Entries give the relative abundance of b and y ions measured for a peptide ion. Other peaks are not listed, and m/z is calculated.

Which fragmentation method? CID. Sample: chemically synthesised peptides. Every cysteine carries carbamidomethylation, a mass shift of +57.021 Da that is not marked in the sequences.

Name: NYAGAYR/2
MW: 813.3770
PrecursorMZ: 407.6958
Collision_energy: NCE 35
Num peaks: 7
278.114 46 b2
338.182 3 y2
349.151 21 b3
350.674 7 y6²⁺
466.241 41 y4
477.209 1 b5
537.278 100 y5

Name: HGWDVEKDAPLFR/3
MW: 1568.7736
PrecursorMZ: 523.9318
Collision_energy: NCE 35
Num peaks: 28
175.119 4 y1
195.088 9 b2
266.666 11 y4²⁺
302.184 1 y5²⁺
322.187 4 y2
359.698 3 y6²⁺
381.167 4 b3
423.745 39 y7²⁺
426.704 5 b7²⁺
435.271 7 y3
484.217 32 b8²⁺
488.267 5 y8²⁺
496.194 56 b4
532.324 70 y4
537.801 40 y9²⁺
568.262 2 b10²⁺
595.262 33 b5
603.361 57 y5
624.804 3 b11²⁺
688.354 11 y11²⁺
698.338 4 b12²⁺
716.865 73 y12²⁺
718.388 100 y6
724.305 60 b6
846.483 12 y7
852.400 6 b7
975.526 3 y8
1038.464 2 b9

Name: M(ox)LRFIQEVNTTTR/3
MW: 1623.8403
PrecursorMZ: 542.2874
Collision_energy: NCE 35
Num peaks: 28
175.119 1 y1
261.127 1 b2
276.167 3 y2
296.656 2 y5²⁺
339.194 3 b5²⁺
346.190 3 y6²⁺
377.214 9 y3
403.223 23 b6²⁺
410.712 1 y7²⁺
417.228 1 b3
467.744 39 b7²⁺
474.741 7 y8²⁺
478.262 15 y4
517.279 100 b8²⁺
531.283 28 y9²⁺
564.296 2 b4
574.300 38 b9²⁺
592.305 68 y5
624.824 14 b10²⁺
675.348 6 b11²⁺
677.380 11 b5
682.868 3 y11²⁺
691.373 11 y6
805.439 6 b6
820.416 12 y7
934.482 15 b7
948.474 2 y8
1033.550 3 b8

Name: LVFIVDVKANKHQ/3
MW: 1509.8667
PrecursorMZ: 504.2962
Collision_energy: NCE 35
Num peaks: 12
213.160 10 b2
284.135 1 y2
360.228 2 b3
412.741 7 y7²⁺
470.254 3 y8²⁺
473.312 2 b4
519.788 10 y9²⁺
576.330 8 y10²⁺
649.864 100 y11²⁺
682.906 4 b12²⁺
687.408 1 b6
699.399 6 y12²⁺

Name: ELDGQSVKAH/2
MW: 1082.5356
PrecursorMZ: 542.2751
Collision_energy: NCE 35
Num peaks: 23
156.077 31 y1
227.114 44 y2
243.134 7 b2
271.158 13 y5²⁺
335.188 1 y6²⁺
355.209 61 y3
358.161 9 b3
363.698 78 y7²⁺
415.182 12 b4
421.212 42 y8²⁺
429.222 43 b8²⁺
454.277 24 y4
464.740 27 b9²⁺
477.754 39 y9²⁺
541.309 12 y5
630.273 8 b6
669.368 9 y6
726.389 49 y7
729.341 10 b7
841.416 69 y8
857.436 8 b8
928.473 100 b9
954.500 1 y9

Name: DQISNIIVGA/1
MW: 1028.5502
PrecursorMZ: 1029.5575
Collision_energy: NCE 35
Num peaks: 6
671.336 28 b6
673.388 2 y7
784.420 35 b7
786.472 2 y8
883.488 100 b8
940.510 33 b9

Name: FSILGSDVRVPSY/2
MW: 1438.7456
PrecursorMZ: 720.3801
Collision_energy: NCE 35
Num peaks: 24
269.113 4 y2
348.192 9 b3
366.166 46 y3
461.276 9 b4
465.234 19 y4
490.246 2 y9²⁺
518.297 3 b5
537.801 3 b10²⁺
546.788 5 y10²⁺
586.327 6 b11²⁺
603.330 10 y11²⁺
605.329 2 b6
621.336 27 y5
629.843 15 b12²⁺
646.846 2 y12²⁺
819.425 7 b8
835.431 12 y7
922.463 18 y8
975.526 27 b9
979.484 77 y9
1074.594 100 b10
1092.568 22 y10
1205.652 2 y11
1258.679 2 b12

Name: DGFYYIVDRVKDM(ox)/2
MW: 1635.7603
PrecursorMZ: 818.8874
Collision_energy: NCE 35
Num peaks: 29
281.080 10 y2
320.124 20 b3
409.175 15 y3
439.724 3 y7²⁺
483.187 13 b4
496.266 3 y8²⁺
508.244 6 y4
565.269 1 b9²⁺
577.797 15 y9²⁺
614.803 3 b10²⁺
646.251 24 b5
659.329 32 y10²⁺
664.345 48 y5
678.851 11 b11²⁺
732.863 8 y11²⁺
736.364 97 b12²⁺
759.335 18 b6
761.374 100 y12²⁺
779.372 38 y6
858.403 8 b7
878.440 55 y7
973.430 14 b8
991.524 44 y8
1129.531 11 b9
1154.587 27 y9
1228.600 37 b10
1317.651 6 y10
1356.695 30 b11
1471.722 3 b12

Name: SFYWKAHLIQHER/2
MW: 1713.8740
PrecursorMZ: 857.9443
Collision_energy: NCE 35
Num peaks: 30
304.162 5 y2
398.171 13 b3
441.220 17 y3
466.757 2 y7²⁺
502.275 3 y8²⁺
517.266 2 b8²⁺
566.323 17 y9²⁺
569.279 25 y4
573.808 2 b9²⁺
584.250 15 b4
637.838 2 b10²⁺
659.362 20 y10²⁺
682.363 36 y5
706.367 1 b11²⁺
712.345 10 b5
740.894 22 y11²⁺
770.888 4 b12²⁺
783.382 27 b6
795.447 33 y6
814.428 27 y12²⁺
920.441 11 b7
932.506 79 y7
1003.543 100 y8
1033.525 17 b8
1131.638 30 y9
1146.609 17 b9
1274.668 10 b10
1317.717 8 y10
1411.727 3 b11
1540.770 10 b12